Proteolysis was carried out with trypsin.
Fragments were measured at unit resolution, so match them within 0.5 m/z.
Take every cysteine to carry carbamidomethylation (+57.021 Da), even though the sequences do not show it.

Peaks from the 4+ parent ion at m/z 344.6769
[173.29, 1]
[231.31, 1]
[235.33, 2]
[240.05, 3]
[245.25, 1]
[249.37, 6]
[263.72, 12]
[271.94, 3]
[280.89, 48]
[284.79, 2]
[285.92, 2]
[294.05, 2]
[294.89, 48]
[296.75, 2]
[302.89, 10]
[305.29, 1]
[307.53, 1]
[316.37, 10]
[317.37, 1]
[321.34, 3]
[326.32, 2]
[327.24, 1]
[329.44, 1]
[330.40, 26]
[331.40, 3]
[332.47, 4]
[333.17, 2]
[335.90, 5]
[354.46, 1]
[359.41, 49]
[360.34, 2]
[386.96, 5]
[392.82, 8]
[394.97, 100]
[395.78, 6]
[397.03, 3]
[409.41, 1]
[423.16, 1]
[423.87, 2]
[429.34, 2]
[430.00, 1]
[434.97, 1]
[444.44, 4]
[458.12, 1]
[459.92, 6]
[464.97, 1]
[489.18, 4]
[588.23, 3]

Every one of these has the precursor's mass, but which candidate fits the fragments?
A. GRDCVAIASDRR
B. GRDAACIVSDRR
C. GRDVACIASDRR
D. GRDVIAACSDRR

Option: A; peptide: GRDCVAIASDRR. b and y ions matched: 15 for A, 7 for B, 8 for C and 4 for D.

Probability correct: 99%
Peak annotations: 263.72 = y7 3+, 294.89 = b5 2+, 302.89 = y5 2+, 330.40 = b6 2+, 359.41 = y6 2+, 394.97 = y7 2+, 444.44 = y8 2+, 489.18 = b4, 588.23 = b5